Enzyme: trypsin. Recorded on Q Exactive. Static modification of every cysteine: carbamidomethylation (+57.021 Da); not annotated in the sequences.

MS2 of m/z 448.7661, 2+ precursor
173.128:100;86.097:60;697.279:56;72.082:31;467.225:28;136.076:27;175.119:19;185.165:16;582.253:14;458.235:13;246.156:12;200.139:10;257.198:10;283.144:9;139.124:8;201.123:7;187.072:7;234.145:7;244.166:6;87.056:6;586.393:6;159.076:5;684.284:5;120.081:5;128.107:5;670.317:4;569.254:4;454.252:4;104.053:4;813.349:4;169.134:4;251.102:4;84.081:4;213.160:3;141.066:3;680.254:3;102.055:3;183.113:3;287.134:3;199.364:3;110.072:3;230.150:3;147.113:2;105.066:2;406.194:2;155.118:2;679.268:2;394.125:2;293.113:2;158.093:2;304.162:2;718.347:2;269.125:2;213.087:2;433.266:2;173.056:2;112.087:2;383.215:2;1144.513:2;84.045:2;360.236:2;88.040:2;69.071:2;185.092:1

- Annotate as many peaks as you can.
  {"y1 +K": 147.113, "y2 +P": 244.166, "y5 +LTK": 586.393, "a2": 283.144, "imm. K-17": 84.081, "imm. L/I": 86.097, "imm. F": 120.081, "imm. Y": 136.076}

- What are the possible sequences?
  YFLTKPK, 90%

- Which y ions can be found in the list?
  y1, y2 and y5.

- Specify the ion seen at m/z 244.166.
  m/z 244.166 represents y2, namely the last 2 residues (PK), charge 1+.

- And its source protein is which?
  TRAP transporter small permease (FUT82_00210, A0A0B7GXR6, Treponema phagedenis), residues 33 to 39.